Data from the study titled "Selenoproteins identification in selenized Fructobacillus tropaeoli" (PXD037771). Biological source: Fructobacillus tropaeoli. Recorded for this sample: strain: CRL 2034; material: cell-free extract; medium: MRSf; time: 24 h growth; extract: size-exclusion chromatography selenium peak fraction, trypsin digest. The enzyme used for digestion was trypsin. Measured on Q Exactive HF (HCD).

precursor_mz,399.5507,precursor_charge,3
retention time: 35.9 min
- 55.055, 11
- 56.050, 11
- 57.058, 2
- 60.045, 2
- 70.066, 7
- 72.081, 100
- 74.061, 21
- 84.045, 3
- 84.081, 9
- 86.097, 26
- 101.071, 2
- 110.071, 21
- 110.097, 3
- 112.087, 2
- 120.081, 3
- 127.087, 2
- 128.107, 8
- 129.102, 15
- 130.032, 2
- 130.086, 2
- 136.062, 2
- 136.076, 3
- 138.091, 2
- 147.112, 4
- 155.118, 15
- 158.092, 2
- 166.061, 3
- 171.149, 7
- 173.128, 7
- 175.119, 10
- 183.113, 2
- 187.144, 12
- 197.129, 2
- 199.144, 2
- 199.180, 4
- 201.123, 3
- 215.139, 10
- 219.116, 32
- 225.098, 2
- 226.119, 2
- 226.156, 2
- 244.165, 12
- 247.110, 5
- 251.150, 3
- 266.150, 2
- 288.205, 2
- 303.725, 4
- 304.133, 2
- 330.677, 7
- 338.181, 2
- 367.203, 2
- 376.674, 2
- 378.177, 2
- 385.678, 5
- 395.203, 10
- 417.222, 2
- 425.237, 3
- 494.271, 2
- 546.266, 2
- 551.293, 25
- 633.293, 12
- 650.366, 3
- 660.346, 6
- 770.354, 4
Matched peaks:
  175.119 y1
  417.222 y3
  546.266 y4
  633.293 y5
  770.354 y6
  385.678 y6²⁺
  201.123 b2
  158.092 y1-NH3
  376.674 y6-H2O²⁺
  183.113 b2-H2O
  173.128 a2
  187.144 int. TL-CO
  197.129 int. TL-H2O
  215.139 int. TL
  225.098 int. HS
  251.150 int. IH
  338.181 int. IHS
  60.045 imm(S)
  72.081 imm(V)
  74.061 imm(T)
  84.045 imm(E-H2O)
  86.097 imm(L/I)
  101.071 imm(Q)
  110.071 imm(H)
  112.087 imm(R-NH3)
Candidates, best first:
- VTLIHSENQR, 99%
Modifications: none
Elemental formula: C50H85N17O17
Precursor mass error: -0.6 ppm
Matched intensity: 52%
Bonds covered: 6 of 9
Stretches of unproven order: V1-T2, N8-Q9